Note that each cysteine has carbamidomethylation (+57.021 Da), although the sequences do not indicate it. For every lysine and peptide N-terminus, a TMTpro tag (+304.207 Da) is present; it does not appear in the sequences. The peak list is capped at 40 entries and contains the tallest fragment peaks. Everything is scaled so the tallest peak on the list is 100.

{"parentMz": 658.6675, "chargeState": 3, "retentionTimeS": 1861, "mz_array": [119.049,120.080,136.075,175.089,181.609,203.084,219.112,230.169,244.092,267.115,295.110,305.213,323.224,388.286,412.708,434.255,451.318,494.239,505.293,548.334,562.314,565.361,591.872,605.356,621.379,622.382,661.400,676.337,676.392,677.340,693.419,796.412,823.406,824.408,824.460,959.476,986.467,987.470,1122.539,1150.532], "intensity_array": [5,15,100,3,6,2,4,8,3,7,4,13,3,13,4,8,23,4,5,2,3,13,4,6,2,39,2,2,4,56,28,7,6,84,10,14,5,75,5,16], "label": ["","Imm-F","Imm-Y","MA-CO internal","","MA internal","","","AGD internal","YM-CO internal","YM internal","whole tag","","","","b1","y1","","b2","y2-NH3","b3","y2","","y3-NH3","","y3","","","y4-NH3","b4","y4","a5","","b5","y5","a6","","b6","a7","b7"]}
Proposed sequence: EAGDFYYMAGNK
P(correct): 0.99
Modifications: only the fixed ones; Chemical formula: C77[13C]14H134N16[15N]4O26S; Monoisotopic mass: 1972.9850 Da; Backbone bonds with an ion: 11 of 11; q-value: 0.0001; Precursor neutral mass: 1972.981 Da; Stretches of unproven order: none

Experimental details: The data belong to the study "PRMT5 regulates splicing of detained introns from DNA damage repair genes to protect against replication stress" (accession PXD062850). The sample originates from Homo sapiens. Sample conditions: material: Merkel cell carcinoma cells. The protease used was trypsin. Fragment spectra were generated by HCD and measured on Orbitrap Eclipse.